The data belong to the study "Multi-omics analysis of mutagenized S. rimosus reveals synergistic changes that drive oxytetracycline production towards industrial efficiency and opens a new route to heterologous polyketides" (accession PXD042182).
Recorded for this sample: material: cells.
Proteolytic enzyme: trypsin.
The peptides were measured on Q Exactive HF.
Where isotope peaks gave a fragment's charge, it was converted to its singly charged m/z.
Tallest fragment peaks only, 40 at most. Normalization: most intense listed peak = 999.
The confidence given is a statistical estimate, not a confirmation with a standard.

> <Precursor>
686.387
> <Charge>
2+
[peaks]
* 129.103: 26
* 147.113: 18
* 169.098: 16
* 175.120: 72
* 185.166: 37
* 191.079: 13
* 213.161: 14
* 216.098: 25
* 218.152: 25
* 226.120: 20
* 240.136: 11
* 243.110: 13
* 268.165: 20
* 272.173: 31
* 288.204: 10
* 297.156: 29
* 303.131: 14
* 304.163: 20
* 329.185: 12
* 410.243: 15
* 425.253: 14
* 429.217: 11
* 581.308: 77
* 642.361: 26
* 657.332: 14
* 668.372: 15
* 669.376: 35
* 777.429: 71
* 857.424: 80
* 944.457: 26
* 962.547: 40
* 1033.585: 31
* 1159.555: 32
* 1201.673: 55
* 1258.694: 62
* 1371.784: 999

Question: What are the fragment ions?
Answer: y1-H2O+ (129.103); y1+ (147.113); y2+ (218.152); internal-GPA (226.120); internal-PAA (240.136); b3+ (268.165); internal-GPAA (297.156); y3-H2O+ (329.185); b5+ (410.243); internal-PAAGK (425.253); y5+ (581.308); y7+ (777.429); y9+ (962.547); y10+ (1033.585); y12+ (1201.673); y13+ (1258.694); parent+ (1371.784)

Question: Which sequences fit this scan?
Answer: IGPAAGKPVPHEAK
P(correct): 90%

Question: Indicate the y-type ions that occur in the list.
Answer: y1, y2, y5, y7, y9, y10, y12 and y13.

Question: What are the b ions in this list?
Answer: b3 and b5.

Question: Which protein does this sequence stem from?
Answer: D-alanyl-D-alanine carboxypeptidase DacF (dacF, A0ABY3Z4N3), residues 893 to 906.